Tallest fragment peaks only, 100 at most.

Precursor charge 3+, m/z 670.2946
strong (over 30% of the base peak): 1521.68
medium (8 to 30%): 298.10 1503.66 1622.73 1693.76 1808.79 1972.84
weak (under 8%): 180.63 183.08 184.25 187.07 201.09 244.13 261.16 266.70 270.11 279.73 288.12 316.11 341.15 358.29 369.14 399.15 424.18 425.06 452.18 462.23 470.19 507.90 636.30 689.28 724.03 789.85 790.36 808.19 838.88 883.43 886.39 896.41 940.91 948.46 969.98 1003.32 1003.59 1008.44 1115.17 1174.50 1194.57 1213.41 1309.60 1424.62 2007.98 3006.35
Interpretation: EADATPDDDRSSISSNSNK
Posterior probability: 99%
Modifications: none | Calculated monoisotopic mass: 2007.8617 Da | Mass error: +0.1 ppm | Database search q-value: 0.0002 | Neutral mass: 2007.862 Da | Residues the ladder does not order: E1-A2, D9-I13, N16-S17, N18-K19
Interpreted peaks: b2-H2O at 183.08, int. AD at 187.07, b2 at 201.09, y2-NH3 at 244.13, y2 at 261.16, a3 at 288.12, b3-H2O at 298.10, b3 at 316.11, b4-H2O at 369.14, y4 at 462.23, b5-H2O at 470.19, y6 at 636.30, y16-NH3++ at 838.88, y11 at 1194.57, y12 at 1309.60, y13 at 1424.62, y14-H2O at 1503.66, y14 at 1521.68, y15 at 1622.73, y16 at 1693.76, y17 at 1808.79

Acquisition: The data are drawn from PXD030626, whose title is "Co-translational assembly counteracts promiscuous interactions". The analysed material came from Saccharomyces cerevisiae. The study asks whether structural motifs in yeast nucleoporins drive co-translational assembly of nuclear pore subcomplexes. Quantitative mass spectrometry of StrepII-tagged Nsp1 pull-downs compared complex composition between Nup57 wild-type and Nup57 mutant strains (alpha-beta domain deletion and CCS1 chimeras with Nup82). Experimental condition: material: affinity pull-down eluate. Proteolytic enzyme: trypsin. MS/MS acquired on Orbitrap Fusion Lumos. Multiply charged fragments may be listed at their singly charged m/z, since the data were charge-deconvoluted.